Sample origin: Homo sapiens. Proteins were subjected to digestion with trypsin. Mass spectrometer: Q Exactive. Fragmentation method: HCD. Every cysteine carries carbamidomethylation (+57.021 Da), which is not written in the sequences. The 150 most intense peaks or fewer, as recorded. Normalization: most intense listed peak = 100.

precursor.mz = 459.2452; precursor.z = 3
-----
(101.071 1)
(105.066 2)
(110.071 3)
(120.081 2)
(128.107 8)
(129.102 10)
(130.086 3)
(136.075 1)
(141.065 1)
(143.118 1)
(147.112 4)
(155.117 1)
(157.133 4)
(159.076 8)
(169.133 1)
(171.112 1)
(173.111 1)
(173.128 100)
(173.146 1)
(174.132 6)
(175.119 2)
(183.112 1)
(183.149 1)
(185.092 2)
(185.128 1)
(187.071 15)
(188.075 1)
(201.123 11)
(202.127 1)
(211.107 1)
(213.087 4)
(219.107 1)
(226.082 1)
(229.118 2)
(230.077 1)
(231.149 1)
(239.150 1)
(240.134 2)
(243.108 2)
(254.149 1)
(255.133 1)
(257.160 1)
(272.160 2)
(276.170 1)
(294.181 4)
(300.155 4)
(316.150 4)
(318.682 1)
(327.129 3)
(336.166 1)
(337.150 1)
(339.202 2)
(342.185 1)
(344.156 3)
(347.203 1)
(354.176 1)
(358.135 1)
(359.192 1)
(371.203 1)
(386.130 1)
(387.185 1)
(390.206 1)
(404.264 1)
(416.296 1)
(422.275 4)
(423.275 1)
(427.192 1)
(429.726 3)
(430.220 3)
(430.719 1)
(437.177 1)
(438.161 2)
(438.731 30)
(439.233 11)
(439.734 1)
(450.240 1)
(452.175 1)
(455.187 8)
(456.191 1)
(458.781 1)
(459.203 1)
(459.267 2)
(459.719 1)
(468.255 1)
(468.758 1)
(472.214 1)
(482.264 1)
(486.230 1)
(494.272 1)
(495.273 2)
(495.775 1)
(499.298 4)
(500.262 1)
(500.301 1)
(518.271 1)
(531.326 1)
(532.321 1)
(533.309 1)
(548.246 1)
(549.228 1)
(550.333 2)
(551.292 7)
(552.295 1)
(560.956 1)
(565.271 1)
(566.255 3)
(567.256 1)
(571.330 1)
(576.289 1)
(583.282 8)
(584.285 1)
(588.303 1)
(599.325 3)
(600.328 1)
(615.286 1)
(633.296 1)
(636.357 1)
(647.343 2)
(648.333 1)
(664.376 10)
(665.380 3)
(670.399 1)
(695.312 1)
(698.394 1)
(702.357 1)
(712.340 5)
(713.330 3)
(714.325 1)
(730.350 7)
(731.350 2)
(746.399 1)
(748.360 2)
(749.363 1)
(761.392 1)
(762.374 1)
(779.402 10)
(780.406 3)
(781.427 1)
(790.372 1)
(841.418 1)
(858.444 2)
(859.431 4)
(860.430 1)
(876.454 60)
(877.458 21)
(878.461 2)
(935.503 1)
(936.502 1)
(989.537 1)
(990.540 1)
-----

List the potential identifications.
SIDAIPDNQKFK (secure)

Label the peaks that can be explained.
y1 +K (147.112), y2 +F (294.181), y3 +K (422.275), y4 +Q (550.333), y5 +N (664.376), y6 +D (779.402), y6 2+ (390.206), y7 +P (876.454), y7 2+ (438.731), y8 +I (989.537), y8 2+ (495.273), y10 2+ +DA (588.303), b2 +SI (201.123), b3 +D (316.150), b4 +A (387.185), y1-H2O (129.102), y1-NH3 (130.086), y2-H2O (276.170), y3-H2O (404.264), y4-H2O (532.321), y4-NH3 (533.309), y5-NH3 (647.343), y6-H2O (761.392), y6-NH3 (762.374), y7-H2O (858.444), y7-NH3 (859.431), y7-H2O 2+ (429.726), y7-NH3 2+ (430.220), b2-H2O (183.112), b5-H2O (482.264), a2 (173.128), a4 (359.192), internal-AI-CO (157.133), internal-DA-CO (159.076), internal-PD-CO (185.092), internal-AI (185.128), internal-DA (187.071), internal-PD (213.087), internal-ID (229.118), internal-DN (230.077), internal-NQ (243.108), internal-QK (257.160), internal-IDA (300.155), internal-PDN (327.129), internal-DNQ (358.135), internal-NQK (371.203), internal-PDNQ (455.187), internal-DNQK (486.230), internal-NQKF (518.271), internal-PDNQK (583.282), internal-PDNQKF (730.350), immonium Q (101.071), immonium F (120.081), a2 iso1 (174.132), internal-DA iso1 (188.075), b2 iso1 (202.127), y3 iso1 (423.275), y7-NH3 2+ iso1 (430.719), y7 2+ iso1 (439.233), y7 2+ iso2 (439.734), internal-PDNQ iso1 (456.191), y8 2+ iso1 (495.775), internal-PDNQK iso1 (584.285), y5 iso1 (665.380), internal-PDNQKF iso1 (731.350), y6 iso1 (780.406), y7-NH3 iso1 (860.430), y7 iso1 (877.458), y7 iso2 (878.461), y8 iso1 (990.540)

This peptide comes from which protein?
Isoform 2 of F-actin-capping protein subunit beta (CAPZB, P47756-1), residues 245 to 256.

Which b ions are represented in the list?
b2, b3 and b4.